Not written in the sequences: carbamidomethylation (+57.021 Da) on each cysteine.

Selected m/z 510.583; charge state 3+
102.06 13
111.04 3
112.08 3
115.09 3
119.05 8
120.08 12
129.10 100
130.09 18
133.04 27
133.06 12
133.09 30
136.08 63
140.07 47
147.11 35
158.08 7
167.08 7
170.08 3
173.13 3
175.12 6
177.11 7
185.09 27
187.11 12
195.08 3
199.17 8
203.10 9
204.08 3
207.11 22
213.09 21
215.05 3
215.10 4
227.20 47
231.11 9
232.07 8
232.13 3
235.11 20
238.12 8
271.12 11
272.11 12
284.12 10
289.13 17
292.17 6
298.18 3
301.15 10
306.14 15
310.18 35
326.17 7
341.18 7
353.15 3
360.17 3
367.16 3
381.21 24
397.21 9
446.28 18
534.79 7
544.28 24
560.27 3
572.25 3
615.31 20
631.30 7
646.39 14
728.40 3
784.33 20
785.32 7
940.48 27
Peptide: ETACKPDIAYAYK
Assignment confidence: 0.99
Modified residues: only the fixed ones; Monoisotopic mass: 1528.7232 Da; Intensity explained: 54%; Cleavages seen: 8 of 12; Residues the ladder does not order: E1-C4, P6-D7
What each peak is: 147.11 [y1]; 310.18 [y2]; 381.21 [y3]; 544.28 [y4]; 615.31 [y5]; 728.40 [y6]; 940.48 [y8]; 534.79 [y9^2+]; 129.10 [y1-H2O]; 130.09 [y1-NH3]; 292.17 [y2-H2O]; 213.09 [b2-H2O]; 284.12 [b3-H2O]; 572.25 [b5-H2O]; 784.33 [b7-H2O]; 102.06 [a1]; 203.10 [a2]; 306.14 [int. AYA]; 326.17 [int. PDI]; 341.18 [int. KPD]; 360.17 [int. ACK]; 397.21 [int. PDIA]; 560.27 [int. PDIAY]; 133.04 [C(cam) immonium]; 136.08 [Y immonium]

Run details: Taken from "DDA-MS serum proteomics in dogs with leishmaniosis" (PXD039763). The sample comes from Canis lupus familiaris. The sample: material: serum; extract: SCX elution 100 mM NH4HCO3. Peptides were generated by digestion with trypsin. Data were collected on Q Exactive.